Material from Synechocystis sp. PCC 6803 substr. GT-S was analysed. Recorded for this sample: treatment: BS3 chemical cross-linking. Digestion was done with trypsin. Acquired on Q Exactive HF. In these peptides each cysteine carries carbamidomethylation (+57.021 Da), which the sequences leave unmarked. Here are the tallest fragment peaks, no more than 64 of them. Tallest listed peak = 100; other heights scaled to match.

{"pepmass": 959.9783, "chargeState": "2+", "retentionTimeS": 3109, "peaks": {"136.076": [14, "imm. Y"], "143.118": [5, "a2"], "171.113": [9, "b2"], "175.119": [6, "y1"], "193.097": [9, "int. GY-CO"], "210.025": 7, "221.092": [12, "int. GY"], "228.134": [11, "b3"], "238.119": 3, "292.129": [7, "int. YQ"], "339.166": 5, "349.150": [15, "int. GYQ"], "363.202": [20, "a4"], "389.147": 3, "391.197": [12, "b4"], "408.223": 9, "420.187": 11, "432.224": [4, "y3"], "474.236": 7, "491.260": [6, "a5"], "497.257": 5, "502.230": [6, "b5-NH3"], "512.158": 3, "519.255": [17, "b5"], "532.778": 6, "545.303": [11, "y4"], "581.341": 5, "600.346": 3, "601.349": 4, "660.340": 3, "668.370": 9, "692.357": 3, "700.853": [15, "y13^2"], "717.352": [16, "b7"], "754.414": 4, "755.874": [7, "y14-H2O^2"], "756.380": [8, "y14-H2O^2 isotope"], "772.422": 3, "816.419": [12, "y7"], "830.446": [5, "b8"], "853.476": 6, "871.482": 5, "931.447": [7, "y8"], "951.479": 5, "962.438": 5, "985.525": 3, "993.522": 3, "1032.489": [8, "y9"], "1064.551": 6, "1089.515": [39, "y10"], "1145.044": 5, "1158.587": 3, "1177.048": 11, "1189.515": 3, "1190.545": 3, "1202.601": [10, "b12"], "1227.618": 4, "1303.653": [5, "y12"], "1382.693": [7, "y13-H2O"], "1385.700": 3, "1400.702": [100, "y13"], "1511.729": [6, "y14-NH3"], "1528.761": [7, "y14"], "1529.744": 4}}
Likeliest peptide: AVGYQPTLGTDVGDLQER - confident
PTMs: none
Formula: C82H131N23O30
Share of listed intensity explained: 72%
Bonds covered: 14 of 17
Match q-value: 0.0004
Species: Synechocystis sp.
Measured neutral mass: 1917.942 Da
Residues the ladder does not order: A1-V2, G13-D14, Q16-E17